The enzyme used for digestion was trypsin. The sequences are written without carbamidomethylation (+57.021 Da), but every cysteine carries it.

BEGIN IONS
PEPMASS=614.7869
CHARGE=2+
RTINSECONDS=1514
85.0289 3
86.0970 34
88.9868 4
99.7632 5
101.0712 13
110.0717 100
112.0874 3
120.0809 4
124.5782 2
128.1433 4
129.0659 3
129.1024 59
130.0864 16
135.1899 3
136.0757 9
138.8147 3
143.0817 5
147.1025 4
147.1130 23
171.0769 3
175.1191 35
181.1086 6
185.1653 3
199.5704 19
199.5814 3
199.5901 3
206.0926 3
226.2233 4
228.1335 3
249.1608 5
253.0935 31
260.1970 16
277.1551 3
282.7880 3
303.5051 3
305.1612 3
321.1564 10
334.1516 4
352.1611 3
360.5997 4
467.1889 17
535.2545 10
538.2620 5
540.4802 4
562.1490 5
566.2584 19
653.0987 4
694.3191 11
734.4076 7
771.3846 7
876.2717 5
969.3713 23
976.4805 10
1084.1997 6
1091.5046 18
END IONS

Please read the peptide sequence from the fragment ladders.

The precursor ion at m/z 614.7869 carries charge 2+, so its neutral mass is 1227.559 Da.

With water plus a proton (19.018) as the starting point, the y ladder from the C-terminus reads:
y1 147.1130: +128.0952 = K
y2 260.1970: +113.0840 = L/I
y4 535.2545: +275.0575 = possibly C(+57.02) + D
y(n) 976.4805: +441.2260 = a gap, not read here
y(n) 1091.5046: +115.0241 = D
Last y -> MH+ (whole peptide): 137.06 = H

b series read N-terminus first; origin at a proton (1.007):
b2 253.0935: +252.0862 = possibly D + H
b3 352.1611: +99.0676 = V
b4 467.1889: +115.0278 = D
b5 566.2584: +99.0695 = V
b6 694.3191: +128.0607 = Q
b8 969.3713: +275.0522 = possibly C(+57.02) + D
From the last b ion up to MH+ less water: 241.18 = possibly K + L/I

Result: HDVDVQ<gap 275.0522>LK, incomplete where a mass is shown. Mass does not tell L from I, so L stands for either.

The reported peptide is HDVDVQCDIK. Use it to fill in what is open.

- C[Carbamidomethyl]D: calculated 275.058, observed 275.0522
The peptide's calculated mass is 1227.555 Da.

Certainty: 0.99
Peak identities: 147.1130: y1, 260.1970: y2, 535.2545: y4, 976.4805: y8, 1091.5046: y9, 253.0935: b2, 352.1611: b3, 467.1889: b4, 566.2584: b5, 694.3191: b6, 969.3713: b8, 129.1024: y1-H2O, 130.0864: y1-NH3, 334.1516: b3-H2O, 538.2620: a5, 228.1335: internal-VQ, 86.0970: imm. L/I, 101.0712: imm. Q, 110.0717: imm. H